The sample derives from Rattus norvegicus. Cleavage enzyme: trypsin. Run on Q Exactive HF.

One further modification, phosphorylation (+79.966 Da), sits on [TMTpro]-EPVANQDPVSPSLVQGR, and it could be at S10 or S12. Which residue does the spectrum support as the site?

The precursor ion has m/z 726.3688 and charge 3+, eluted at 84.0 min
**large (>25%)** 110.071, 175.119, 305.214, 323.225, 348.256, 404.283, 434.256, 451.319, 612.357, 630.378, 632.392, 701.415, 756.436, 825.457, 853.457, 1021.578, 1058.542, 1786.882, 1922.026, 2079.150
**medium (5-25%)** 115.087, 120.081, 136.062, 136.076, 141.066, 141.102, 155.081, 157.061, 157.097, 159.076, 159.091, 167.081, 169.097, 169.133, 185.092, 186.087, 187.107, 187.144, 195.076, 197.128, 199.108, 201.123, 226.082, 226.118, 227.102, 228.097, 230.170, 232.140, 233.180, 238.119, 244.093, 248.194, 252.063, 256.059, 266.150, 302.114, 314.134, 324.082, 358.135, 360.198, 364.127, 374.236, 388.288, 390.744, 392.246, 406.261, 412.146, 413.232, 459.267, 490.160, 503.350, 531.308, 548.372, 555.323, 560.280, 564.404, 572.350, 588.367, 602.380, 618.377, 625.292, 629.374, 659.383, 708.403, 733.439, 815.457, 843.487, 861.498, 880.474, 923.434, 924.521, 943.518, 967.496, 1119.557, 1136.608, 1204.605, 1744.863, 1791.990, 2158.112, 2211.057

Fits S10, not S12: y6 at 659.383 and y7 at 756.436. The location is S10: [TMTpro]-EPVANQDPVS[Phospho]PSLVQGR.

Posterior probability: 99%
Ions assigned: 175.119 y1, 232.140 y2, 360.198 y3, 459.267 y4, 572.350 y5, 659.383 y6, 756.436 y7, 923.434 y8, 1119.557 y10, 560.280 y10^2, 434.256 b1, 531.308 b2, 630.378 b3, 701.415 b4, 815.457 b5, 943.518 b6, 1058.542 b7, 555.323 y5-NH3, 825.457 y8-H3PO4, 413.232 y8-H3PO4^2, 924.521 y9-H3PO4, 1021.578 y10-H3PO4, 1136.608 y11-H3PO4, 406.261 a1, 602.380 a3, 358.135 int NQD, 364.127 int PVS[Phospho], 625.292 int PVANQD, 305.214 intact tag